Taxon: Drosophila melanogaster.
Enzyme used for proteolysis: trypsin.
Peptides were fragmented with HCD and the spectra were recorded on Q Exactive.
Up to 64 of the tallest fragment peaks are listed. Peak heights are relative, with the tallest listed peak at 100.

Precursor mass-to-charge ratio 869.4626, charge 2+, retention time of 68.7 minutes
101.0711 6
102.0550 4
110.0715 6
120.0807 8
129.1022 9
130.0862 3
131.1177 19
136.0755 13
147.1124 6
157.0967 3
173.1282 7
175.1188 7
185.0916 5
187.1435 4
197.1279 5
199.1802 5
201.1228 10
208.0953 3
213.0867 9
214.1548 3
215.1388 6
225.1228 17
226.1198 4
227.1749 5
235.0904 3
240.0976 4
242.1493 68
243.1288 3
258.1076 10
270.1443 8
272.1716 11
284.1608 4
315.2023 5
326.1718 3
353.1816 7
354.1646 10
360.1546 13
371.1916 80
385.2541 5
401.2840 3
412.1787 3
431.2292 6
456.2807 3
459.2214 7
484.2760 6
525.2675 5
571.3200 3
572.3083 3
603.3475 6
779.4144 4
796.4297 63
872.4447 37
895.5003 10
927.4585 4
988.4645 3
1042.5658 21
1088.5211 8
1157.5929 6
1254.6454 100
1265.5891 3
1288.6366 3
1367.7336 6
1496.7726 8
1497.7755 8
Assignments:
ion	m/z
y11	1254.6454
b3	371.1916
b2	242.1493
y7	796.4297
y9	1042.5658
b2-NH3	225.1228
int PDF	360.1546
y2	272.1716
int QE	258.1076
b3-NH3	354.1646
y8	895.5003
int PD	213.0867
y13 iso1	1497.7755
y13	1496.7726
immonium F	120.0807
y1	175.1188
int PDFV	459.2214
b3-H2O	353.1816
y12	1367.7336
y10	1157.5929
b4	484.2760
immonium Q	101.0711
int PQGEI	525.2675
y3	385.2541
int VP	197.1279
int PD-CO	185.0916
immonium E	102.0550
int QE-H2O	240.0976
int PQ	226.1198
a4	456.2807
int PQGE	412.1787
int LPD	326.1718
y5	571.3200
a2	214.1548
Candidate: LQELPDFVPQGEIPR [very strong]
PTMs: none
Calculated mass: 1736.9097 Da
Matched intensity: 72%
Protein: DNA replication licensing factor Mcm5 (Mcm5, Q9VGW6)
Organism: Drosophila melanogaster